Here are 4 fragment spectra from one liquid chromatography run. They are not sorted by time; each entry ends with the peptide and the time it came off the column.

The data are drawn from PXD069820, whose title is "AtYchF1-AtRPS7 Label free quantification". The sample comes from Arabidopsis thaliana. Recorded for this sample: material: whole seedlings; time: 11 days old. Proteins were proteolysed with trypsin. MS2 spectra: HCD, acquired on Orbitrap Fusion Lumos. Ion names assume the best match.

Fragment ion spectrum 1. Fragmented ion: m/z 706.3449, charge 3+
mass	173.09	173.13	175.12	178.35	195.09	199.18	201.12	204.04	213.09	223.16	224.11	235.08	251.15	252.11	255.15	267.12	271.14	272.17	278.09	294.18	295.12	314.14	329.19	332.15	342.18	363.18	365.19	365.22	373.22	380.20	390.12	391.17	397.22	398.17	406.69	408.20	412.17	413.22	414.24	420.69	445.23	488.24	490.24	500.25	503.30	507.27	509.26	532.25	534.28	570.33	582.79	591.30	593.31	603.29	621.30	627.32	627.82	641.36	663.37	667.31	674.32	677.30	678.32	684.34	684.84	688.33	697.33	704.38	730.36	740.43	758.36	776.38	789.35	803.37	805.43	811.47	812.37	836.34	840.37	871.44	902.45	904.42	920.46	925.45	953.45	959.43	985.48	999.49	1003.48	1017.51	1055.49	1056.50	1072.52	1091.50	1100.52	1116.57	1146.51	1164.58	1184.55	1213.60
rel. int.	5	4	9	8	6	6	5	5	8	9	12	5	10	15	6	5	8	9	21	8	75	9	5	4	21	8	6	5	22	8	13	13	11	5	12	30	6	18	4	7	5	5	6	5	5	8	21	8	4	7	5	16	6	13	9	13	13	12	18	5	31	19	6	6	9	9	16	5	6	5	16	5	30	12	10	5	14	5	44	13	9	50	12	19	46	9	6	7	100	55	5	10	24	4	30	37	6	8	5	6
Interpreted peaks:
1017.51,y9
953.45,b7
840.37,b6
1100.52,b8
1072.52,a8
509.26,y9^2
677.30,b5
925.45,a7
591.30,y5
812.37,a6
920.46,y8
397.22,y3
805.43,y7
902.45,y8-H2O
314.14,int(PDT)
621.30,int(PDTIGH)
1164.58,y10
420.69,b6^2
999.49,y9-H2O
412.17,b6-NH3^2
704.38,y6
445.23,int(IGHH)
582.79,y10^2
500.25,y9-H2O^2
534.28,y4
332.15,int(GHH)
Top hit: YRNENYLFPDTIGHHIQ (0.99)
Elution time: 33.8 minutes

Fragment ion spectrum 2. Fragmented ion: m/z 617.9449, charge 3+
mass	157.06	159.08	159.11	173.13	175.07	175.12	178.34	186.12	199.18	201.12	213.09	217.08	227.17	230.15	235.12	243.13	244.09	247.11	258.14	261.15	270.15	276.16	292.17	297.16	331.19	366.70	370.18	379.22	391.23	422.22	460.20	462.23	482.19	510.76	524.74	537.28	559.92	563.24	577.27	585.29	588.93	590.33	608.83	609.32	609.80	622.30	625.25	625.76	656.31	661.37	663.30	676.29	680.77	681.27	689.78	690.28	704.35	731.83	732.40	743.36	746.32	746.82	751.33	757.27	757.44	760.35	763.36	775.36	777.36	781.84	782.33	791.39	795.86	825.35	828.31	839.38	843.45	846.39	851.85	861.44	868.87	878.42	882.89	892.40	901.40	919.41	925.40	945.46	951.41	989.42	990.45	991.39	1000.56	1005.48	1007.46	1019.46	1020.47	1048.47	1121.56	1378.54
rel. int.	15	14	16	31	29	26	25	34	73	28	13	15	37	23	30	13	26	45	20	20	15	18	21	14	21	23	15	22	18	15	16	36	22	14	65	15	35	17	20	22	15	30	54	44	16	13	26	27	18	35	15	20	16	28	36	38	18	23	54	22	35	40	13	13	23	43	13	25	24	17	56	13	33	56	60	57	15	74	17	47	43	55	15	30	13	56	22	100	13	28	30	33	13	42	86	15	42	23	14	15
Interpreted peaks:
828.31,b9
839.38,y15^2
732.40,y6
861.44,y7
760.35,y13^2
462.23,y3
559.92,y15^3
661.37,y5
795.86,y14^2
590.33,y4
175.07,b2
244.09,b3-H2O
731.83,y12^2
366.70,y6^2
258.14,y2-H2O
276.16,y2
588.93,y16^3
422.22,y7-H2O^2
882.89,y16^2
157.06,b2-H2O
663.30,y11^2
843.45,y7-H2O
751.33,y13-H2O^2
757.27,b8
Top hit: SSSAGHDDAYEAAKWEK (0.99)
Elution time: 15.7 minutes

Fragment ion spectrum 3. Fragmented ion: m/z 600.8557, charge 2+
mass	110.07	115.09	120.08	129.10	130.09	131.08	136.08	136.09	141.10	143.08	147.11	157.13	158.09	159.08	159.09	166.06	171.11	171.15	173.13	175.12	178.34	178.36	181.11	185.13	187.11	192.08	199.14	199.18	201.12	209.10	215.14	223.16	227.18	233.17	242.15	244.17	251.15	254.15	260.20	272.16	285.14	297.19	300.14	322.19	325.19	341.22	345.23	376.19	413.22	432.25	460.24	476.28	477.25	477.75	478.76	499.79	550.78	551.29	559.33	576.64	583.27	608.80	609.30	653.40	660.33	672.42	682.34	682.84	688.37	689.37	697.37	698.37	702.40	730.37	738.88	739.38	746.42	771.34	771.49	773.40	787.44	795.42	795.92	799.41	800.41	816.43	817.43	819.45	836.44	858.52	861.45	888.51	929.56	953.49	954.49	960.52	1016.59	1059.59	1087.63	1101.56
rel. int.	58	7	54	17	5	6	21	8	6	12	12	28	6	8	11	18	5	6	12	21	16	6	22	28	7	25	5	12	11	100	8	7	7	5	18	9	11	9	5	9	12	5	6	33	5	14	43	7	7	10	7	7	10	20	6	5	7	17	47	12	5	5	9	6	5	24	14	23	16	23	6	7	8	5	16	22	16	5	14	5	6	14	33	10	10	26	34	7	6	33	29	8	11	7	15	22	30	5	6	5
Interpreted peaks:
559.33,y5
858.52,y8
1016.59,y10
185.13,b2
157.13,a2
672.42,y6
129.10,y1-H2O
771.49,y7
147.11,y1
929.56,y9
272.16,b3
254.15,b3-H2O
244.17,a3
1087.63,y11
260.20,y2
130.09,y1-NH3
499.79,y10-H2O^2
325.19,b4-H2O
Top hit: LASASVLPMALK (0.99)
Elution time: 45.3 minutes

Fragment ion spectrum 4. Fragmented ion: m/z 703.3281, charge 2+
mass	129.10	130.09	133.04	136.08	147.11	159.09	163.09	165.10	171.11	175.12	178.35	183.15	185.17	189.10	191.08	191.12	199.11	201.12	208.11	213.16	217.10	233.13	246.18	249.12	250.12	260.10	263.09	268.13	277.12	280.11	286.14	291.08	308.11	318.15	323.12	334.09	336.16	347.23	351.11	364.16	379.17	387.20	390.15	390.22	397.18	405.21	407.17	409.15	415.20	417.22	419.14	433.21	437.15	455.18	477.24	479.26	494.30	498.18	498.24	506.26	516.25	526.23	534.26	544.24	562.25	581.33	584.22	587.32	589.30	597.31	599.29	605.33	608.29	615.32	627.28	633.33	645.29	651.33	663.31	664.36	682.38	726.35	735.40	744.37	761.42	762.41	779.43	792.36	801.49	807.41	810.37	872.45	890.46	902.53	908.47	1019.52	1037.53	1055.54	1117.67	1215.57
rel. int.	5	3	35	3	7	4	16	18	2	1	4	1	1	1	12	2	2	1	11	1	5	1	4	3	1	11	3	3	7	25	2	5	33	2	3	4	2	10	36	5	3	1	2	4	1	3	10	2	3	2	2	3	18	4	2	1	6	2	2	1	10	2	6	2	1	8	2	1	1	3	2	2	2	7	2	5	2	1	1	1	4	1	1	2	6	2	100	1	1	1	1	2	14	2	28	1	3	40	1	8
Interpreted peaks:
779.43,y7
1055.54,y9
351.11,b2
133.04,imm(C(cam))
308.11,int(C[Carbamidomethyl]F)
908.47,y8
280.11,int(C[Carbamidomethyl]F-CO)
437.15,int(C[Carbamidomethyl]FE)
163.09,a1
890.46,y8-H2O
191.08,b1
347.23,y3
1215.57,y10
581.33,y5
277.12,int(FE)
147.11,y1
494.30,y4
761.42,y7-H2O
534.26,int(PTSFT)
129.10,y1-H2O
633.33,int(PTSFTV)
682.38,y6
246.18,y2
390.22,y7^2
323.12,a2
268.13,int(PTS-H2O)
249.12,int(FT)
433.21,int(PTSF)
130.09,y1-NH3
1037.53,y9-H2O
762.41,y7-NH3
599.29,y10-H2O^2
419.14,int(C[Carbamidomethyl]FE-H2O)
608.29,y10^2
498.18,b3
286.14,int(PTS)
318.15,int(TSF-H2O)
199.11,int(PT)
171.11,int(PT-CO)
336.16,int(TSF)
201.12,int(TV)
664.36,y6-H2O
Top hit: [Carbamyl]-FC[Carbamidomethyl]FEPTSFTVK (0.85)
Elution time: 59.8 minutes